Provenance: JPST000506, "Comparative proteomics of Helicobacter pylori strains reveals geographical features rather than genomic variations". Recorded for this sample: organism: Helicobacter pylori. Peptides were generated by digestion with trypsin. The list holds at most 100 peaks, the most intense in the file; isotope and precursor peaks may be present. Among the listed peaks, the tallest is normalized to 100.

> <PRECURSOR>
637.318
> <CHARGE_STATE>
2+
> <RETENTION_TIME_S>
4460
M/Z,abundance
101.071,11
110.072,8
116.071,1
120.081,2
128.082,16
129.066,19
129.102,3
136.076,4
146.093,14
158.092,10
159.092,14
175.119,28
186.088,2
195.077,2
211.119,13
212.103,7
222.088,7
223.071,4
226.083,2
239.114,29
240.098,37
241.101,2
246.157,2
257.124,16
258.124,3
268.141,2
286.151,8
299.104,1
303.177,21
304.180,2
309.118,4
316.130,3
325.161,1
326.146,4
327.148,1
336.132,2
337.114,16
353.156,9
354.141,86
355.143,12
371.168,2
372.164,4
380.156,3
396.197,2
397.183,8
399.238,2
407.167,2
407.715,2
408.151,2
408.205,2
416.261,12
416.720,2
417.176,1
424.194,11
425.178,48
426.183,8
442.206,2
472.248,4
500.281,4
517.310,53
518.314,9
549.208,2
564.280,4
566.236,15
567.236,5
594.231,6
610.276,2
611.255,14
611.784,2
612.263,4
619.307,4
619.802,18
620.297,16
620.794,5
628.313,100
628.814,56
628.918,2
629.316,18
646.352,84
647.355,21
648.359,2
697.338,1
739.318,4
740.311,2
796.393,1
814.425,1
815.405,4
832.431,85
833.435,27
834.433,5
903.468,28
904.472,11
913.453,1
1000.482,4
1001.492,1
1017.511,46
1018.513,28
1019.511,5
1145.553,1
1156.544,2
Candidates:
  QQNAWETIQR, probability 0.99
Modifications: none | Share of listed intensity explained: 81% | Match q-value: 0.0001 | Observed mass: 1272.621 Da
Peak annotations: {"175.119": "y1 +R", "303.177": "y2 +Q", "416.261": "y3 +I", "517.310": "y4 +T", "646.352": "y5 +E", "832.431": "y6 +W", "416.720": "y6(2+)", "903.468": "y7 +A", "1017.511": "y8 +N", "257.124": "b2 +QQ", "371.168": "b3 +N", "442.206": "b4 +A", "158.092": "y1-NH3", "286.151": "y2-NH3", "399.238": "y3-NH3", "500.281": "y4-NH3", "814.425": "y6-H2O", "815.405": "y6-NH3", "407.715": "y6-H2O(2+)", "408.205": "y6-NH3(2+)", "1000.482": "y8-NH3", "564.280": "y9-H2O(2+)", "239.114": "b2-H2O", "240.098": "b2-NH3", "353.156": "b3-H2O", "354.141": "b3-NH3", "424.194": "b4-H2O", "425.178": "b4-NH3", "610.276": "b5-H2O", "611.255": "b5-NH3", "739.318": "b6-H2O", "101.071": "a1", "628.313": "precursor-H2O(2+)", "186.088": "internal NA", "258.124": "internal AW", "316.130": "internal WE", "372.164": "internal NAW", "417.176": "internal WET", "159.092": "immonium W", "241.101": "b2-NH3 iso1", "304.180": "y2 iso1", "355.143": "b3-NH3 iso1", "426.183": "b4-NH3 iso1", "518.314": "y4 iso1", "612.263": "b5-NH3 iso1", "628.814": "precursor-H2O(2+) iso1", "629.316": "precursor-H2O(2+) iso2", "647.355": "y5 iso1", "648.359": "y5 iso2", "833.435": "y6 iso1", "834.433": "y6 iso2", "904.472": "y7 iso1", "1001.492": "y8-NH3 iso1", "1018.513": "y8 iso1", "1019.511": "y8 iso2"}